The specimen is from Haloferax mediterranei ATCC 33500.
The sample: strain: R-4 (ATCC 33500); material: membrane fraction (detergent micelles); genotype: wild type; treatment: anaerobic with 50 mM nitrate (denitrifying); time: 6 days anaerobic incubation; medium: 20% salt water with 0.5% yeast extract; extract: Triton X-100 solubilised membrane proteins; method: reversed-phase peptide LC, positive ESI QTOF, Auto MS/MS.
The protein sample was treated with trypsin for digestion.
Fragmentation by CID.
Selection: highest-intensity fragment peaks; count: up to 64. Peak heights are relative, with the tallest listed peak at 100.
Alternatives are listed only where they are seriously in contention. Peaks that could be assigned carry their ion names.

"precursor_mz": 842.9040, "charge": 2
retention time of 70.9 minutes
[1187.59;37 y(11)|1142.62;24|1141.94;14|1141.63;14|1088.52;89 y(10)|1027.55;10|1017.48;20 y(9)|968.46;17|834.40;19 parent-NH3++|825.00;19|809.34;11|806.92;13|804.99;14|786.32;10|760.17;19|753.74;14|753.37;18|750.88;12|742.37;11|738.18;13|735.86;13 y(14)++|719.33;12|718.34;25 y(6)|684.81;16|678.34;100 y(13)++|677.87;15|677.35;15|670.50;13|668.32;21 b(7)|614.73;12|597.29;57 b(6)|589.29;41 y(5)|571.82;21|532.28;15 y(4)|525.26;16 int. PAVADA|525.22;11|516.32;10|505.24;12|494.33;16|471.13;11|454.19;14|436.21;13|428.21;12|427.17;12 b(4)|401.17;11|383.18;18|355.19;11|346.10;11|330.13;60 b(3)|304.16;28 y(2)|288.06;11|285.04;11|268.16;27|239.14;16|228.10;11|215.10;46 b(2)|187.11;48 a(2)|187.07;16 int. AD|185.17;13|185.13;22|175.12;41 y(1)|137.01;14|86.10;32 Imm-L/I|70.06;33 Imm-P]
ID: DVDPAVADALEGEVER
Probability: 99%
Mods: none
Molecular formula: C70H113N19O29
Theoretical neutral mass: 1683.7952 Da
Share of listed intensity explained: 56%
Backbone bonds with an ion: 11 of 15
From protein: Serine hydroxymethyltransferase (glyA, A0A059TY94)
Residues: 8-23
Protein's organism: Haloferax mediterranei
Residues whose order the peaks leave open: D1-V2, D8-L10, E13-V14